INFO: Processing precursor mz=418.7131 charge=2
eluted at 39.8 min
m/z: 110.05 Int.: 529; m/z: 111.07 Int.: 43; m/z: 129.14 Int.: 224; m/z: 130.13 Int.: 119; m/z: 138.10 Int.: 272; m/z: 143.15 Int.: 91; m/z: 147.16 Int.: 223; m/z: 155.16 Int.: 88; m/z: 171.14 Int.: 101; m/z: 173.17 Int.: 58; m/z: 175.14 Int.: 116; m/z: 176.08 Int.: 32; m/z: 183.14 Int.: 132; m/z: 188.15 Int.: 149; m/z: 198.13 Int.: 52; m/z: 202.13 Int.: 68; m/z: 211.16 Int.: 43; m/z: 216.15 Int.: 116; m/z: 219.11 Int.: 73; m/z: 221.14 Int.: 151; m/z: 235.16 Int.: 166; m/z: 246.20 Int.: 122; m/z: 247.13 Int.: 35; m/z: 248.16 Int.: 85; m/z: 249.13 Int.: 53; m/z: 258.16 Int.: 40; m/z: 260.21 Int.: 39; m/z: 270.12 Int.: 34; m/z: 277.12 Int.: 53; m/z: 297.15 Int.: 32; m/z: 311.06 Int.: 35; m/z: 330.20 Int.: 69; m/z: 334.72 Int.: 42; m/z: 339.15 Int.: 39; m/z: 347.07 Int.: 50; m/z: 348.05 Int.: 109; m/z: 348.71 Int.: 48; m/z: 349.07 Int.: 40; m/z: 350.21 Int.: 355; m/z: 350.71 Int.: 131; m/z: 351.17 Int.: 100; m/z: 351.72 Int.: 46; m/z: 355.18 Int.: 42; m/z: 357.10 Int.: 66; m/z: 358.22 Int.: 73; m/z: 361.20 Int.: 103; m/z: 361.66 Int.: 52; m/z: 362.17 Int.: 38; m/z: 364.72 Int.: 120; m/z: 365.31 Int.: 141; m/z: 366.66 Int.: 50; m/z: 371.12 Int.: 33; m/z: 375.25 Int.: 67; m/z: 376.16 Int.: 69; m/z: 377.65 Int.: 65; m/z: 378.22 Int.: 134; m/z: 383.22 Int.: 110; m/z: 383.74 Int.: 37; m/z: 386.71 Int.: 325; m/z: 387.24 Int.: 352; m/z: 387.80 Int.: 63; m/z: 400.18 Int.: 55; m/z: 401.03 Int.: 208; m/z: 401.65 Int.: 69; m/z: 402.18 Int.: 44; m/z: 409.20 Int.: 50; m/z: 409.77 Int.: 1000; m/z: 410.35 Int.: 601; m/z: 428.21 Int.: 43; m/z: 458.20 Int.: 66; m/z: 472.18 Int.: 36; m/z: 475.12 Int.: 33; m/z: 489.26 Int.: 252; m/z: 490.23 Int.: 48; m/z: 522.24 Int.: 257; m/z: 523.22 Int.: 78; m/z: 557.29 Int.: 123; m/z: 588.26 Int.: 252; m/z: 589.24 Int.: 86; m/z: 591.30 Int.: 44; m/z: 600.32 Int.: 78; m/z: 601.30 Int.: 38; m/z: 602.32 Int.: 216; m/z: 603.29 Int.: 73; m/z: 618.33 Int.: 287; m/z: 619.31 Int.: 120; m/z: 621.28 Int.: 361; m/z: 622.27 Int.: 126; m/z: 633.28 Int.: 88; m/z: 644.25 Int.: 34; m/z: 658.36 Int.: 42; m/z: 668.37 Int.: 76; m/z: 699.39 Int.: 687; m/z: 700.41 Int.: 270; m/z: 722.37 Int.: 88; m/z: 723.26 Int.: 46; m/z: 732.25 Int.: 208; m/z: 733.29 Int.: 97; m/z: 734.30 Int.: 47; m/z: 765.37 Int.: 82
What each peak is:
* 147.16 = y1
* 248.16 = y2
* 361.20 = y3
* 489.26 = y4
* 618.33 = y5
* 765.37 = y6
* 383.22 = y6++
* 219.11 = b2
* 348.05 = b3
* 129.14 = y1-H2O
* 600.32 = y5-H2O
* 330.20 = b3-H2O
* 458.20 = b4-H2O
* 409.77 = precursor-H2O++
* 490.23 = y4 13C
* 619.31 = y5 13C
Interpretation: AM(+15.99)EQLTK, almost certain, 99%
Modifications: oxidation on M2
Chemical formula: C34H61N9O13S
Calculated mass: 835.4110 Da
Precursor mass error: +0.8 ppm
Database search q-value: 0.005
Protein: 1-phosphatidylinositol 4,5-bisphosphate phosphodiesterase beta-3 (Plcb3, P51432)
Residues whose order the peaks leave open: none

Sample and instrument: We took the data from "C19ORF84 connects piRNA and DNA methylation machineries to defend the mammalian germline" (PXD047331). Species sampled: Mus musculus. Proteins were subjected to digestion with trypsin. The mass spectrometer used was Orbitrap Fusion Lumos, with HCD as the fragmentation method. Fragment tolerance: 0.5 m/z.